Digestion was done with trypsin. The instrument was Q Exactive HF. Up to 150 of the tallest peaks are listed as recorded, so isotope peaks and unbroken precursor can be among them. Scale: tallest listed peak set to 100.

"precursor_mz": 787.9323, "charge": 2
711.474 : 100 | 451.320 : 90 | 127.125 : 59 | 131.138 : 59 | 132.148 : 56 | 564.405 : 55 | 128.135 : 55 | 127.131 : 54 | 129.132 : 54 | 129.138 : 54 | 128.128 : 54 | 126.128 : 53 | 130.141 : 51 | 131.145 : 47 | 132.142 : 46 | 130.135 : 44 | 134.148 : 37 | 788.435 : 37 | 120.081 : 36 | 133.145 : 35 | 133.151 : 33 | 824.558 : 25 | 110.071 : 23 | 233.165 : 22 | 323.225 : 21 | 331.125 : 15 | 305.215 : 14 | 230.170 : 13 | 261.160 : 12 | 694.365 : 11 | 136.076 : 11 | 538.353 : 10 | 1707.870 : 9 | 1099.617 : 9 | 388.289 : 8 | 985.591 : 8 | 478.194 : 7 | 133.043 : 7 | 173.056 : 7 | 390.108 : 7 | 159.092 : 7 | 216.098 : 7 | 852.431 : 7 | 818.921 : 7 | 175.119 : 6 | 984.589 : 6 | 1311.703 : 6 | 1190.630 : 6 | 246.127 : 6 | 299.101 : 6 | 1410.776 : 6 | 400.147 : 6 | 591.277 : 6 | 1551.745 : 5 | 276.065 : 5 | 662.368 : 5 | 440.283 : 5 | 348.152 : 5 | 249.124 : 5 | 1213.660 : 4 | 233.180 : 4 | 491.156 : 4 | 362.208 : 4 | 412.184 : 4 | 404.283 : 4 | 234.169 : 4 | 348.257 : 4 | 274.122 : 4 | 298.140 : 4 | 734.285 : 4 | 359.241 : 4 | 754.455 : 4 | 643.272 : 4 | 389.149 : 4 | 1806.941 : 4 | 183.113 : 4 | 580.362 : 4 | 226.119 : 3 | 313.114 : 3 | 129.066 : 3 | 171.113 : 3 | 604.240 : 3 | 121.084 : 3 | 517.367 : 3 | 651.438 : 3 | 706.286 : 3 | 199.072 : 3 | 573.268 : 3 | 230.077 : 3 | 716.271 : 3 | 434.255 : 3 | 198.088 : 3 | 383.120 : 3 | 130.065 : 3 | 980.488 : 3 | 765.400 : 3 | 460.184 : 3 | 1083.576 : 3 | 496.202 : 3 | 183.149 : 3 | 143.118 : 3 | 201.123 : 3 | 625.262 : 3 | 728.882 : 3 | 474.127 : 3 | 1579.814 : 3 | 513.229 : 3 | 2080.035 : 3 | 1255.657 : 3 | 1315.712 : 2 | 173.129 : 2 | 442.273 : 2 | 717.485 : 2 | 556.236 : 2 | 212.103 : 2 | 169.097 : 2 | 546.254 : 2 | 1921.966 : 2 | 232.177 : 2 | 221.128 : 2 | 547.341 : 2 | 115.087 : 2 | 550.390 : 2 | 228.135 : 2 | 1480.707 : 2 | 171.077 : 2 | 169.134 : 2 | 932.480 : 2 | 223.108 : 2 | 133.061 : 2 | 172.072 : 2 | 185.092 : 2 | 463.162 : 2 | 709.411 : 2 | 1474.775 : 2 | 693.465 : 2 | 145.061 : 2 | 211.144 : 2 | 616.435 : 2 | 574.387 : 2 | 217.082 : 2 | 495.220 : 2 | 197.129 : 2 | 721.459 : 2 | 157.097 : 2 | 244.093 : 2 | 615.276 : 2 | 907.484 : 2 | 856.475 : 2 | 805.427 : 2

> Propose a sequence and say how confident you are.
  LFTNDC(cam)IFLK(tmtpro) | 99%

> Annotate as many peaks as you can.
711.474 (y3), 451.320 (y1), 127.125 (reporter ion), 131.138 (reporter ion), 132.148 (reporter ion), 564.405 (y2), 128.135 (reporter ion), 127.131 (reporter ion), 129.132 (reporter ion), 129.138 (reporter ion), 128.128 (reporter ion), 126.128 (reporter ion), 130.141 (reporter ion), 131.145 (reporter ion), 132.142 (reporter ion), 130.135 (reporter ion), 134.148 (reporter ion), 120.081 (imm. F), 133.145 (reporter ion), 133.151 (reporter ion), 824.558 (y4), 233.165 (a2), 331.125 (int. TND), 305.215 (whole tag), 261.160 (b2), 1099.617 (y6), 985.591 (y5 isotope), 478.194 (int. FTND), 133.043 (imm. C(cam)), 390.108 (int. NDC(cam)), 216.098 (int. TN), 984.589 (y5), 246.127 (int. C(cam)I-CO), 591.277 (b5), 276.065 (int. DC(cam)), 249.124 (int. FT), 1213.660 (y7), 491.156 (int. TNDC(cam)), 362.208 (b3), 234.169 (a2 isotope), 274.122 (int. C(cam)I), 734.285 (b6-NH3), 389.149 (int. DC(cam)I), 313.114 (int. TND-H2O), 121.084 (imm. F isotope), 573.268 (b5-H2O), 230.077 (int. ND), 198.088 (int. TN-H2O), 221.128 (int. FT-CO), 693.465 (y3-H2O)

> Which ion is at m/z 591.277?
You are looking at b5 at m/z 591.277, which corresponds to the first 5 residues (LFTND), charge 1+.

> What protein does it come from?
LysM and putative peptidoglycan-binding domain-containing protein 2 (Lysmd2, A0A8J8XSR6), residues 234 to 243.